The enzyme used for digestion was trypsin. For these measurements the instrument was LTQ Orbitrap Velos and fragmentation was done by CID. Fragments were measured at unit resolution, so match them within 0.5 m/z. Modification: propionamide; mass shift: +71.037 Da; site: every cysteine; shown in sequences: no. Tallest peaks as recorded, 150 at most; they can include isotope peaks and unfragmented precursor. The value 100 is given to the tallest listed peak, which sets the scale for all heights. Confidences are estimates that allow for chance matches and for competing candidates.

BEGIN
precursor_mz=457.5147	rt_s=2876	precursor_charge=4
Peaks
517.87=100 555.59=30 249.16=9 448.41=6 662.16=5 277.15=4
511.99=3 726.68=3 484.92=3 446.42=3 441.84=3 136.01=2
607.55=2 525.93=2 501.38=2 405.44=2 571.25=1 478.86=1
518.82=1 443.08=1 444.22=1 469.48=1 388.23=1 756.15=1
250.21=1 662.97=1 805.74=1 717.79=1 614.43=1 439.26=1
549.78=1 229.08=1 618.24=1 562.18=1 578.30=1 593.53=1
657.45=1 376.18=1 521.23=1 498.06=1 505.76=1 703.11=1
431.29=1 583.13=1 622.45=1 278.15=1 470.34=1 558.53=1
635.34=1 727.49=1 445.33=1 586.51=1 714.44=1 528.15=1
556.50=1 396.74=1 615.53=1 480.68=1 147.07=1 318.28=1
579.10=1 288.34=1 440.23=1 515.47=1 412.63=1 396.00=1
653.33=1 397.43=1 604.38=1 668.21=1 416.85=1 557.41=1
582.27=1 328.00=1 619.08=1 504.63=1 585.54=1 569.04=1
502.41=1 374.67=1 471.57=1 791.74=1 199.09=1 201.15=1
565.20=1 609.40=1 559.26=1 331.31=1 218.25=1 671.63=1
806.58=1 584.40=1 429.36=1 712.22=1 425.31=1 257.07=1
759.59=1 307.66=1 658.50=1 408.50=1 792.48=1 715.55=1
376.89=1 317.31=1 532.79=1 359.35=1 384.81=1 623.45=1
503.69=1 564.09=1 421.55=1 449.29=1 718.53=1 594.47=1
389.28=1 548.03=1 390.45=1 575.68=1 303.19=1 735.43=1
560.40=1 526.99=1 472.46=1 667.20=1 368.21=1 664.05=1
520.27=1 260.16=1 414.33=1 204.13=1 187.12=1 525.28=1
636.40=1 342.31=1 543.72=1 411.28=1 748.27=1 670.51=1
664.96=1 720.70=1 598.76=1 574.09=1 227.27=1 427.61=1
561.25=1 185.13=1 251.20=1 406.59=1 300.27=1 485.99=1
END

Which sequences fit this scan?
YLVESLKNEHLLAVAK (confidence 99%)

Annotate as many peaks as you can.
662.16 y(12)^2 | 441.84 y(12)^3 | 726.68 y(13)^2 | 484.92 y(13)^3 | 517.87 y(14)^3 | 555.59 y(15)^3 | 277.15 b(2) | 249.16 a(2)